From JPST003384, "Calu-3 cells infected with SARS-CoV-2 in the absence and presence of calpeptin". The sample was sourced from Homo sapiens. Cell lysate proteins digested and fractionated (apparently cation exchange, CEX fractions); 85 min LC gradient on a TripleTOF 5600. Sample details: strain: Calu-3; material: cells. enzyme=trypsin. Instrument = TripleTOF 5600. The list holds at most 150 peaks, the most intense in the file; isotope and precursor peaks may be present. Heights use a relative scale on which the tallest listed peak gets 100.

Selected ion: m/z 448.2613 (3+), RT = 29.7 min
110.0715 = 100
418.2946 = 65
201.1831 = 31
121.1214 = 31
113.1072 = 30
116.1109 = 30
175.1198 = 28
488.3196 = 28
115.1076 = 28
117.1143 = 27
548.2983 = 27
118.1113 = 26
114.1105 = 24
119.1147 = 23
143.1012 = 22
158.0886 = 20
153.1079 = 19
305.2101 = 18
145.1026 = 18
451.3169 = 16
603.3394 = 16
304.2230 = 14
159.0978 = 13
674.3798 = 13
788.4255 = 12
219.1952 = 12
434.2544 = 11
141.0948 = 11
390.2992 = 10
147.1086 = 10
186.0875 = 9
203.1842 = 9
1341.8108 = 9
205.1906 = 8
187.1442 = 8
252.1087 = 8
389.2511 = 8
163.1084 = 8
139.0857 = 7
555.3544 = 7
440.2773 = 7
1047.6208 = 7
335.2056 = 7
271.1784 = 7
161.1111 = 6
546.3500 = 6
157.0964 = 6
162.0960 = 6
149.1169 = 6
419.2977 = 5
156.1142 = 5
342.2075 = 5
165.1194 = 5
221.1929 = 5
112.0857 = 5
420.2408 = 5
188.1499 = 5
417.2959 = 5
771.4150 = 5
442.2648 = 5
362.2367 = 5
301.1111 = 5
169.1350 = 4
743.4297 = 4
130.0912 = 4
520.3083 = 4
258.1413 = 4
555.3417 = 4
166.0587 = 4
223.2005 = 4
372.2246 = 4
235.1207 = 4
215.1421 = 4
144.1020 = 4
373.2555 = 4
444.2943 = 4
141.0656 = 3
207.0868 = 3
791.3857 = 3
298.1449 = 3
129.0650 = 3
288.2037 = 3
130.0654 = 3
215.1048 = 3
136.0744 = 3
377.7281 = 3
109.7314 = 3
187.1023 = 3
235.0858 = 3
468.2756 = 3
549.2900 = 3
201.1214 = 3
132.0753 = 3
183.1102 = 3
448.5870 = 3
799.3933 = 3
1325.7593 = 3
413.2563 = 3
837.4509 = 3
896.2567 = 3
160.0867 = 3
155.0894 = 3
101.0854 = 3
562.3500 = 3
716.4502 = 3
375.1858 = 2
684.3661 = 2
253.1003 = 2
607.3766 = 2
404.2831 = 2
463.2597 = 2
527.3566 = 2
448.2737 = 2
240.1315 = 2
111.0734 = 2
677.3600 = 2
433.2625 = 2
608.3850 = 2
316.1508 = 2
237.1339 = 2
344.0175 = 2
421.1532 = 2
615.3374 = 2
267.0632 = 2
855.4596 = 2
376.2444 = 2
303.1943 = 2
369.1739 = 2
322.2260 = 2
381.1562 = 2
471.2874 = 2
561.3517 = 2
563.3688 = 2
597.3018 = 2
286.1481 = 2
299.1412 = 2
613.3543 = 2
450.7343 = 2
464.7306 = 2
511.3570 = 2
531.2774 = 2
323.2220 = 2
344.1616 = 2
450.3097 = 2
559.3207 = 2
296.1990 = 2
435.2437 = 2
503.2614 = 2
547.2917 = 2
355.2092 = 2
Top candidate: [iTRAQ8plex]-IHNADVTLR (confidence 99%)
Chemical formula: C51[13C]7H99N18[15N]O17 | Calculated monoisotopic mass: 1341.7672 Da | Mass error: -3.8 ppm | Explained intensity: 50% | Bonds covered: 8 of 8 | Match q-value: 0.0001 | Protein's organism: Homo sapiens | Residues whose order the peaks leave open: none
Assignments: 175.1198 -> y1, 288.2037 -> y2, 389.2511 -> y3, 488.3196 -> y4, 603.3394 -> y5, 674.3798 -> y6, 788.4255 -> y7, 418.2946 -> b1, 555.3544 -> b2, 335.2056 -> b3++, 855.4596 -> b5, 271.1784 -> y2-NH3, 372.2246 -> y3-NH3, 471.2874 -> y4-NH3, 771.4150 -> y7-NH3, 837.4509 -> b5-H2O, 390.2992 -> a1, 527.3566 -> a2, 442.2648 -> precursor-H2O+++, 316.1508 -> int. DVT, 110.0715 -> H immonium, 112.0857 -> R-NH3 immonium, 305.2101 -> intact tag, 113.1072 -> reporter, 114.1105 -> reporter, 115.1076 -> reporter, 116.1109 -> reporter, 117.1143 -> reporter, 118.1113 -> reporter, 119.1147 -> reporter, 121.1214 -> reporter, 111.0734 -> H immonium isotope, 419.2977 -> b1 isotope